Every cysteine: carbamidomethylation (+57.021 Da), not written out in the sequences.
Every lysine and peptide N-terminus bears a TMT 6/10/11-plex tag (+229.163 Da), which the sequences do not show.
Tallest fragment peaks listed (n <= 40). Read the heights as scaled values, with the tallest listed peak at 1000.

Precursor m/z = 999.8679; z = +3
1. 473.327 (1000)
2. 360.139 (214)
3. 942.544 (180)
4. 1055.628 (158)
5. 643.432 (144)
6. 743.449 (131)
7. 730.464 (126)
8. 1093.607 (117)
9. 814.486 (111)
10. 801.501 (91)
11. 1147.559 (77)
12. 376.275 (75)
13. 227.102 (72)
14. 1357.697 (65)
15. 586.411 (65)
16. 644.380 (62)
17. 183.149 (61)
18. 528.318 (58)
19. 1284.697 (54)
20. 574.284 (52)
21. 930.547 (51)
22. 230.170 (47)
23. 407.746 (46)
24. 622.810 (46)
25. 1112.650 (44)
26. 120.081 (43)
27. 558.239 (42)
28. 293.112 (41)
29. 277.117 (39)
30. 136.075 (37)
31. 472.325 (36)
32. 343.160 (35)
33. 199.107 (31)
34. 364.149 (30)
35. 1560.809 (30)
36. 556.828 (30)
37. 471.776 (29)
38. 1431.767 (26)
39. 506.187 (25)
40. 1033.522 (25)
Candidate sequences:
* ALTEVAQLGGDFETGSVYEASGLPK, 0.99
Mods: only the fixed ones
Monoisotopic mass: 2996.5748 Da
Mass error: +2.3 ppm
Explained intensity: 75%
Bonds covered: 17 of 24
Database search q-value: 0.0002
Order not fixed by the main ion series: A1-E4, G10-D11, T14-V17
Explained peaks:
  120.081 imm. F
  136.075 imm. Y
  230.170 cleaved tag
  277.117 internal FE
  293.112 internal YE
  343.160 internal LGGD
  364.149 internal YEA
  376.275 y1
  473.327 y2
  586.411 y3
  643.432 y4
  644.380 b4
  730.464 y5
  743.449 b5
  801.501 y6
  814.486 b6
  930.547 y7
  942.544 b7
  1055.628 b8
  1093.607 y8
  1112.650 b9
  1284.697 b11
  1431.767 b12
  1560.809 b13

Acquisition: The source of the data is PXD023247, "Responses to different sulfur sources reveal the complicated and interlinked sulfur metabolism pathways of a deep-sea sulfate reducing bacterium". In terms of species, the sample is from Oceanidesulfovibrio marinus. Experimental condition: run type: fraction series; strain: CS1; material: cells. Cleavage enzyme: trypsin. Tandem mass spectra were obtained on Q Exactive Plus by means of HCD fragmentation.